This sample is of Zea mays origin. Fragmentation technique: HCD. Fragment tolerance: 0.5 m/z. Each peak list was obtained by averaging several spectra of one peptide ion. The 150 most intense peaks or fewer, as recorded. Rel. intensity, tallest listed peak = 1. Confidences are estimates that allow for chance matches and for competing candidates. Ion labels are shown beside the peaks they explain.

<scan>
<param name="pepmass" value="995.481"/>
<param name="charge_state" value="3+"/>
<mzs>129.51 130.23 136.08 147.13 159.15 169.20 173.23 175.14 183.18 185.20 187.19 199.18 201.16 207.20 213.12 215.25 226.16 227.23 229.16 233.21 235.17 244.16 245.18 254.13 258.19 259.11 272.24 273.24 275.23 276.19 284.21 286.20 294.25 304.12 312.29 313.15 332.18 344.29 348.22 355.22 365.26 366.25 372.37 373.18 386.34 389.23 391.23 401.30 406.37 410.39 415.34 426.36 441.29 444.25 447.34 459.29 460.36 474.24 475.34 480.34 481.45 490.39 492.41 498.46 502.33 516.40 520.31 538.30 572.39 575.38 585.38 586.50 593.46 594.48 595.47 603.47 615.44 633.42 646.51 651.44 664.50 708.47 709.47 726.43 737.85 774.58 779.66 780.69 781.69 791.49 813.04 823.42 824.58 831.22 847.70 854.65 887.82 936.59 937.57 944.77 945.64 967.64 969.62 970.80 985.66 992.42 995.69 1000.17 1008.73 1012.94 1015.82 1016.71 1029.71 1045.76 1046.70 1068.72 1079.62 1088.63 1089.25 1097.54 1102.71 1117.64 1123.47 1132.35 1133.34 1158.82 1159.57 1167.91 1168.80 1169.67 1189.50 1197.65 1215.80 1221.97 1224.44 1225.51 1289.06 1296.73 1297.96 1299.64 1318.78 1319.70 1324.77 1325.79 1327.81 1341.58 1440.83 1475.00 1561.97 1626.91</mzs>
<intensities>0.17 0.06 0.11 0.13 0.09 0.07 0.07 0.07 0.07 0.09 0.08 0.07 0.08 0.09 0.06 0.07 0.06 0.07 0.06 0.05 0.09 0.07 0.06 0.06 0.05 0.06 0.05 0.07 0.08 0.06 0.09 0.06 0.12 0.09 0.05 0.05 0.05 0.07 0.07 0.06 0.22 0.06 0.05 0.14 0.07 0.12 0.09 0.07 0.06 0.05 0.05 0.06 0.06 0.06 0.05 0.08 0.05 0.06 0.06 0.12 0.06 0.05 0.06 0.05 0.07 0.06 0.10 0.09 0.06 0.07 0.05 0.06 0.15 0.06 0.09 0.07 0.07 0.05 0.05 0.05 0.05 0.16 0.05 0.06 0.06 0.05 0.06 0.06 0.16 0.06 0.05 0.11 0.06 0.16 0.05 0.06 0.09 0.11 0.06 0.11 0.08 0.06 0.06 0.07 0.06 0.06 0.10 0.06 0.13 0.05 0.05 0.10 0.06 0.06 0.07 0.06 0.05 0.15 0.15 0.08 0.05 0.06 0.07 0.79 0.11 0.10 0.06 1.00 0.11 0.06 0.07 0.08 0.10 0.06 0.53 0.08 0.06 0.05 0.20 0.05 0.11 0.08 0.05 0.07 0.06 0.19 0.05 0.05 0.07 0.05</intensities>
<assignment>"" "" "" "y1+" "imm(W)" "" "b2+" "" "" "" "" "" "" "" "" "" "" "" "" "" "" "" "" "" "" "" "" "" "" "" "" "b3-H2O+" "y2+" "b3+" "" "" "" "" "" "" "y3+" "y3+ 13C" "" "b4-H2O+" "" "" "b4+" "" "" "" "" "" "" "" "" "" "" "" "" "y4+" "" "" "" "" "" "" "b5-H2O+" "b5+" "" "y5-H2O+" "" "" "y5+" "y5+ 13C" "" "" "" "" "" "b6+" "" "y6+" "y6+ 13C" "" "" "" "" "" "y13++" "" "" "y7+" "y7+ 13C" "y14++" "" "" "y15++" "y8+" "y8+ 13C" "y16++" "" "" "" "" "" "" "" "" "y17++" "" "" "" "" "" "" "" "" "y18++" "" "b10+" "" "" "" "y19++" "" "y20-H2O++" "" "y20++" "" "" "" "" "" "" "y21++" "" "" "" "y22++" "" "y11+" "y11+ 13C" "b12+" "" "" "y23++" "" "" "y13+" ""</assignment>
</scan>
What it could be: {"DGMSFLASC(+57.02)QNLVSRPWVIDDLDAFK": 0.99}
Formula: C132H202N34O41S2 | Backbone bonds with an ion: 21 of 25 | Residues whose order the peaks leave open: D1-G2, S14-R15, P16-V18